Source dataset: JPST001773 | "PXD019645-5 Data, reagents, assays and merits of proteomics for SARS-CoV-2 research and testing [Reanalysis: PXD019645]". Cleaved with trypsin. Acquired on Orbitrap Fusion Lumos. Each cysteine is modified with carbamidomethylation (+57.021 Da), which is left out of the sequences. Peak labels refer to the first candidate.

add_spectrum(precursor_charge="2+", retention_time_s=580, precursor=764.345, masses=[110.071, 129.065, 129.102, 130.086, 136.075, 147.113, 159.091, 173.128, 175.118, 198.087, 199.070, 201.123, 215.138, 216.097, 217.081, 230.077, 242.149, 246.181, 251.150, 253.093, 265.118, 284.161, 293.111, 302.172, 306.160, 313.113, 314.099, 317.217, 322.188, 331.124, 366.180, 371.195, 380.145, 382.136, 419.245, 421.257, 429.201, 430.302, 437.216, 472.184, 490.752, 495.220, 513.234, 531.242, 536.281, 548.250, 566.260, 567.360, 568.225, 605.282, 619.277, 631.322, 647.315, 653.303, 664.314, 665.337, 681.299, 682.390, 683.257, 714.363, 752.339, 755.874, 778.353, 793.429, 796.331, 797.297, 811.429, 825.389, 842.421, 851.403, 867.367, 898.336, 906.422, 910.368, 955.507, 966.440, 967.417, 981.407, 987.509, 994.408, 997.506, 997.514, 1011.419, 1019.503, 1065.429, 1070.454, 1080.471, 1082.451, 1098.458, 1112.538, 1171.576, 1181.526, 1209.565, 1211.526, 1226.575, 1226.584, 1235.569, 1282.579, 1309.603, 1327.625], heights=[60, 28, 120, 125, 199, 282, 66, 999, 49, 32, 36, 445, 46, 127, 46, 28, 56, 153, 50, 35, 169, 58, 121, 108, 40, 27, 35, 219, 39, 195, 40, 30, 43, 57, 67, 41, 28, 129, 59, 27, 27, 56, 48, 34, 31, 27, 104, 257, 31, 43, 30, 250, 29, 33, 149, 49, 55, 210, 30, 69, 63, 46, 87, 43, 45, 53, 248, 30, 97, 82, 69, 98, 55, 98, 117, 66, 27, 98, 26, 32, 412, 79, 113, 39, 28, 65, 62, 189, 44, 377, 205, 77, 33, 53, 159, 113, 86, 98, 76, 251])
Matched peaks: 175.118 is y1 +R, 306.160 is y2 +M, 419.245 is y3 +I, 631.322 is y5 +PD, 778.353 is y6 +M(ox), 906.422 is y7 +Q, 1019.503 is y8 +L, 1235.569 is y10 +SE, 293.111 is b2 +YE, 380.145 is b3 +S, 994.408 is b8, 714.363 is y6-CH4SO, 842.421 is y7-CH4SO, 955.507 is y8-CH4SO, 566.260 is y9-NH3++, 1171.576 is y10-CH4SO, 265.118 is a2, 136.075 is imm(Y)
Best match: YESELQM(ox)PDIMR (confidence 0.90)
Share of listed intensity explained: 18% | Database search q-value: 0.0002 | Observed mass: 1526.675 Da